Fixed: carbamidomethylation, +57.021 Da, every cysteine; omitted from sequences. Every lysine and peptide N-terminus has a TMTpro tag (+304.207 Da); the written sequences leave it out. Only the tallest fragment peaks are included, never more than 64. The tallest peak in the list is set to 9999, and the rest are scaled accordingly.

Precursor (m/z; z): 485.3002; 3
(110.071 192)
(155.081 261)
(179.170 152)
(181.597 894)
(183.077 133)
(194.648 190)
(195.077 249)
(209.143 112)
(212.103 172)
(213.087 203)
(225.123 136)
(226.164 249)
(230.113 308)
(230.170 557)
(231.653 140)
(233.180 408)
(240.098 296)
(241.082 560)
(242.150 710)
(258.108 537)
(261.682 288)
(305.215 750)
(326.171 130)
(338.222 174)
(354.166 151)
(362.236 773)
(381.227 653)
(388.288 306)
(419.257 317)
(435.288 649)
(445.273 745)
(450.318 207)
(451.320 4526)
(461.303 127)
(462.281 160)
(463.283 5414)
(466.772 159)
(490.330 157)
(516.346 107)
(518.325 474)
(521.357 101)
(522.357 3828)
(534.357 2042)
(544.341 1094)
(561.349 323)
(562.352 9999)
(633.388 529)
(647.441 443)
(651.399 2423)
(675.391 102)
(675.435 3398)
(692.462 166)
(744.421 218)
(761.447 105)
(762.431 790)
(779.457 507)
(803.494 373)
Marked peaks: y1^2 at 226.16, int. QE-28 at 230.11, int. QE-18 at 240.10, int. LQ at 242.15, int. QE at 258.11, y2^2 at 261.68, intact tag at 305.22, b1 at 362.24, y4-18^2 at 381.23, a2 at 435.29, b2-18 at 445.27, y1 at 451.32, b2 at 463.28, y2 at 522.36, a3 at 534.36, b3-18 at 544.34, b3 at 562.35, y3-18 at 633.39, a4 at 647.44, y3 at 651.40, b4 at 675.44, y4-18 at 761.45, y4-17 at 762.43, y4 at 779.46, b5 at 803.49
Likeliest peptide: GTVLQEAK
Posterior probability: 0.99
PTMs: only the fixed ones; Theoretical neutral mass: 1452.8797 Da; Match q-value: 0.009; Measured neutral mass: 1452.879 Da

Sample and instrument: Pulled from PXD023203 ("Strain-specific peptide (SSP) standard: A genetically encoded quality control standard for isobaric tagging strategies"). Source species: Mus musculus. Recorded for this sample: material: liver; mixed channels: liver from 8 mouse strains (129S1/SvImJ, A/J, C57BL/6J, CAST/EiJ, NOD/ShiLtJ, NZO/HlLtJ, PWK/PhJ, WSB/EiJ). Protein digestion was performed with trypsin. Peptides were fragmented with HCD and the spectra were recorded on Orbitrap Eclipse.